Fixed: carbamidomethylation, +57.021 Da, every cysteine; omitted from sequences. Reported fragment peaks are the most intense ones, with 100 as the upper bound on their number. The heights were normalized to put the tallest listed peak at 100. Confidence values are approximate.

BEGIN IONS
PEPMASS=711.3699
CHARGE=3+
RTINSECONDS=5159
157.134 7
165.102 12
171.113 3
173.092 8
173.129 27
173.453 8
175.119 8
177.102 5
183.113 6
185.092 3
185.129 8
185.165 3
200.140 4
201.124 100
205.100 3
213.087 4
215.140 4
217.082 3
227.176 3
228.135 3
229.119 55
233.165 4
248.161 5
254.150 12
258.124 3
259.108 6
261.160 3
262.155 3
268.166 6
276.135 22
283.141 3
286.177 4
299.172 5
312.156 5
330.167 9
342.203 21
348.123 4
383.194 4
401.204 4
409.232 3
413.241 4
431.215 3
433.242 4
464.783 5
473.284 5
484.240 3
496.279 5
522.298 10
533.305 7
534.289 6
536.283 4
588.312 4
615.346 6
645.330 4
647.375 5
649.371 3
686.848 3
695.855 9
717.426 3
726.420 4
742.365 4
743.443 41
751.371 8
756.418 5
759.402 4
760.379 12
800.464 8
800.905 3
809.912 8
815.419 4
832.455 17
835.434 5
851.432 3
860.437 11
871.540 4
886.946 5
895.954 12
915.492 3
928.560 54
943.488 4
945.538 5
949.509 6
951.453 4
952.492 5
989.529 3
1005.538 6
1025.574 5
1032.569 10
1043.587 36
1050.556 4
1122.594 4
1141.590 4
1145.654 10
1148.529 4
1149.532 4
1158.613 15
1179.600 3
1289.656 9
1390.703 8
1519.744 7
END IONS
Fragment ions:
248.161: y2
533.305: y4
743.443: y6
871.540: y7
928.560: y8
464.783: y8^2+
1043.587: y9
522.298: y9^2+
1158.613: y10
1289.656: y11
645.330: y11^2+
1390.703: y12
695.855: y12^2+
1519.744: y13
760.379: y13^2+
809.912: y14^2+
860.437: y15^2+
895.954: y16^2+
952.492: y17^2+
229.119: b2
342.203: b3
413.241: b4
726.420: y6-NH3
1025.574: y9-H2O
1141.590: y10-NH3
686.848: y12-H2O^2+
751.371: y13-H2O^2+
800.905: y14-H2O^2+
851.432: y15-H2O^2+
886.946: y16-H2O^2+
943.488: y17-H2O^2+
496.279: b5-H2O
201.124: a2
157.134: internal-LA-CO
173.092: internal-AT
185.129: internal-LA
227.176: internal-LL
268.166: internal-LAT-H2O
286.177: internal-LAT
312.156: internal-TVE-H2O
330.167: internal-TVE
348.123: internal-TMD
401.204: internal-ATVE
431.215: internal-TVET
Potential peptides:
* DLLATVETMDN(+0.98)GKPIRETK (confident, 99%)
Mods: deamidation on N11
Chemical formula: C90H154N24O33S
Mass error: +2.2 ppm
Intensity explained: 63%
Bond coverage: 14 of 18
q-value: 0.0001
Protein: Aldehyde dehydrogenase (NAD) family protein (aldA, D5RD92)
Residues: 86-104
Stretches of unproven order: D1-L2, P14-I15, R16-E17, T18-K19

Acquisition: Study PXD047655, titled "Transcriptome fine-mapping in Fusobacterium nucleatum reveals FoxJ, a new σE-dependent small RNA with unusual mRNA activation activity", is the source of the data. Sample from Fusobacterium nucleatum subsp. nucleatum ATCC 23726. Recorded for this sample: strain: ATCC 23726; material: cells; genome: NZ_CP028109.1. The sample was digested using trypsin. Instrument = Orbitrap Fusion; fragmentation = HCD.